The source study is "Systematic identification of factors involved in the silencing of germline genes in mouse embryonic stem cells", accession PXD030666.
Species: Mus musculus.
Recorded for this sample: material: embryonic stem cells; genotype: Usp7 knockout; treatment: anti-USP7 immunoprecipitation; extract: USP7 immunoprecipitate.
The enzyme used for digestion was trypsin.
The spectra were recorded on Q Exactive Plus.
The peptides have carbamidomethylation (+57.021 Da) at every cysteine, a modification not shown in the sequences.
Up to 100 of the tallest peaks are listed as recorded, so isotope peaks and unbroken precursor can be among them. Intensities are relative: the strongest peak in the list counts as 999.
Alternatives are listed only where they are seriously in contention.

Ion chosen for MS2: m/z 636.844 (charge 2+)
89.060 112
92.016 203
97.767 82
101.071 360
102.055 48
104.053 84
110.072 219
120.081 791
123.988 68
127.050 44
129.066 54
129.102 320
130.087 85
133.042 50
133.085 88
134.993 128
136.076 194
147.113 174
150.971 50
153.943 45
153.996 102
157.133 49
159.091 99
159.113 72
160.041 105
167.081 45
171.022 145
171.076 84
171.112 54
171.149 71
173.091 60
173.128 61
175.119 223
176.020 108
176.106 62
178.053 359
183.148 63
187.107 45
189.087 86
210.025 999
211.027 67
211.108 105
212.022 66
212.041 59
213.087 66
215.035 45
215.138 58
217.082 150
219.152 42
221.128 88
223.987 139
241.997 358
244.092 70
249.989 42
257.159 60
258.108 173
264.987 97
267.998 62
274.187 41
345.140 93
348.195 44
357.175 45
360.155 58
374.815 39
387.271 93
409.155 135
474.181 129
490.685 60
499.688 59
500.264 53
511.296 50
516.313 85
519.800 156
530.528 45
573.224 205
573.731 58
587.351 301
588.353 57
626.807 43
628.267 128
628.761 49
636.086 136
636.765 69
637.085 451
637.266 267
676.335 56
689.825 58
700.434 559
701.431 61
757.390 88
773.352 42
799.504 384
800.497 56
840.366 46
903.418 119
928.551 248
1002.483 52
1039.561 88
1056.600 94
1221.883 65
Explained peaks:
175.119 y1 +R
274.187 y2 +V
387.271 y3 +L
516.313 y4 +E
587.351 y5 +A
700.434 y6 +L
799.504 y7 +V
928.551 y8 +E
1056.600 y9 +Q
217.082 b2 +TD
345.140 b3 +Q
474.181 b4 +E
257.159 y2-NH3
519.800 y9-H2O 2+
189.087 a2
357.175 int QEV
101.071 immonium Q
102.055 immonium E
588.353 y5 isotope
Proposed sequence: TDQEVLAELVR
Match probability: 0.99
Lower-ranked matches: nothing close
Mods: none | Molecular formula: C54H93N15O20 | Monoisotopic mass: 1271.6721 Da | Bonds covered: 9 of 10 | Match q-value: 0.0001 | Source protein: Growth hormone-regulated TBC protein 1 (Grtp1, Q9D3N8) | Location: 222-232 | Order not shown by the fragments: T1-D2